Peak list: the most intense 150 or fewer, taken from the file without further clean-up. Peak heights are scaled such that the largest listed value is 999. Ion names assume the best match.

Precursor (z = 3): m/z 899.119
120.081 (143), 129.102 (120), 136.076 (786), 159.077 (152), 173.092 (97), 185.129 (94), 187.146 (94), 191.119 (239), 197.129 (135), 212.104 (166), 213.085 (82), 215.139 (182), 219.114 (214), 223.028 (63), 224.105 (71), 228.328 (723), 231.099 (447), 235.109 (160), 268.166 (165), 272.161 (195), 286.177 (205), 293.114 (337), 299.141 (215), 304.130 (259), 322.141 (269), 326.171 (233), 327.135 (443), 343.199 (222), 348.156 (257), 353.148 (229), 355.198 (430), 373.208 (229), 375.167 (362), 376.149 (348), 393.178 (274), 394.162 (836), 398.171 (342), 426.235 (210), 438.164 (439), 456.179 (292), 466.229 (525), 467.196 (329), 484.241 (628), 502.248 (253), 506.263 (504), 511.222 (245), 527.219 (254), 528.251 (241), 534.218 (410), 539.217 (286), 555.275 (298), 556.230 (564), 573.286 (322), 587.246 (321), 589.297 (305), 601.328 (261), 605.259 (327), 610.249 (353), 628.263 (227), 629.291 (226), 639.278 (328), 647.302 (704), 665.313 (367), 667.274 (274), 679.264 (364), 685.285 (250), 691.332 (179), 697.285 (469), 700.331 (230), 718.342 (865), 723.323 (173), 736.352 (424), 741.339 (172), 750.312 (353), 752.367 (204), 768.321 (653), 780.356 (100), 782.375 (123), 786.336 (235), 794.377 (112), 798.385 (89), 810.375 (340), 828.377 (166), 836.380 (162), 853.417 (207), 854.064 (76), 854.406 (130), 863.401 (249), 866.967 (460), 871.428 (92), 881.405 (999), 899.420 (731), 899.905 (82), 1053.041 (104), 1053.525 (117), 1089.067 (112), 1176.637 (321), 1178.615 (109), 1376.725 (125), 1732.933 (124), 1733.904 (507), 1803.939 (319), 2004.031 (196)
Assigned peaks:
y(5) 601.328
y(11) 1176.637
y(13) 1376.725
y(17) 1732.933
y(17)++ 866.967
y(18) 1803.939
y(20) 2004.031
y(21)++ 1053.041
b(2) 219.114
b(3) 348.156
a(2) 191.119
imm(F) 120.081
Candidate sequences:
  AFEATATAEAPSATSLGTTSTKPLSER, 0.90
PTMs: none
Elemental formula: C114H187N31O44
Calculated monoisotopic mass: 2694.3348 Da
Intensity explained: 9%
Neutral mass: 2694.335 Da

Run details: Sampled organism(s): Kingella kingae PYKK081. Proteomic identification of proteins in purified type IV pili from wild-type Kingella kingae strain KK03, used to find the minor pilins that make up the pilus. A single pilus preparation was analysed; the rest of the study used genetics, adherence, motility and transformation assays. Sample conditions: strain: KK03; genotype: wild type; material: purified type IV pili; medium: chocolate agar. Protease for the digest: trypsin. The instrument used was Orbitrap Exploris 480.